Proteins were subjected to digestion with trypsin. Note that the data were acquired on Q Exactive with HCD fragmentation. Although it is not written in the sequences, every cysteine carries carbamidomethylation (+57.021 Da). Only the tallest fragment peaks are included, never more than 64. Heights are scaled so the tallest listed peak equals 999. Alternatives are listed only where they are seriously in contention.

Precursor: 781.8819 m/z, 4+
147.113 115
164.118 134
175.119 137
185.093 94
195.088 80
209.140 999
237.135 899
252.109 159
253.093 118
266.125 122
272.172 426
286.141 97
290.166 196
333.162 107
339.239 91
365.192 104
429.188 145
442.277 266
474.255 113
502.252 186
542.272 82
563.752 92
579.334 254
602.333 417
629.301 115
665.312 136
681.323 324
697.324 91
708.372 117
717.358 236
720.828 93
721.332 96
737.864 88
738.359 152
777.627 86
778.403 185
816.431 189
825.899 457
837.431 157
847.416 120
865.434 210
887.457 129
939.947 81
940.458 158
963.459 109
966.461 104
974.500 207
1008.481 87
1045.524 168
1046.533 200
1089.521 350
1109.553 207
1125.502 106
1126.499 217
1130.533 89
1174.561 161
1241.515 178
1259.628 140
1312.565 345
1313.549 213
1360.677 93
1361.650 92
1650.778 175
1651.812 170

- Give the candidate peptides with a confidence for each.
  HVAGHYISPFHDIPLKADCEEEHGIPR [99%]

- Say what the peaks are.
  209.140 is a(2), 237.135 is b(2), 825.899 is y(14) 2+, 272.172 is y(2), 1312.565 is y(11), 681.323 is b(12) 2+, 442.277 is y(4), 579.334 is y(5), 1126.499 is y(9), 865.434 is b(8), 1109.553 is b(10), 290.166 is b(3)-H2O, 502.252 is b(5), 778.403 is b(7), 1241.515 is y(10), 1650.778 is y(14), 837.431 is y(7), 738.359 is b(13) 2+ M+1, 429.188 is internal-AGHY, 175.119 is y(1), 665.312 is b(6), 266.125 is internal-AGH, 847.416 is b(8)-H2O, 253.093 is internal-HD, 708.372 is y(6), 474.255 is a(5), 963.459 is y(25) 3+, 333.162 is b(6) 2+, 966.461 is y(8), 365.192 is b(4), 721.332 is y(12) 2+ M+1, 185.093 is internal-SP, 720.828 is y(12) 2+, 563.752 is y(9) 2+, 1361.650 is b(12), 339.239 is internal-PLK, 1130.533 is y(19) 2+, 737.864 is b(13) 2+, 1008.481 is y(17) 2+, 777.627 is precursor-NH3 4+, 939.947 is y(16) 2+, 195.088 is internal-GH

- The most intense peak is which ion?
  Peak at m/z 209.140, assigned a(2): the first 2 residues (HV), charge 1+, minus CO.

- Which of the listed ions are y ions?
  y1, y2, y4, y5, y6, y7, y8, y9, y10, y11, y12, y14, y16, y17, y19 and y25.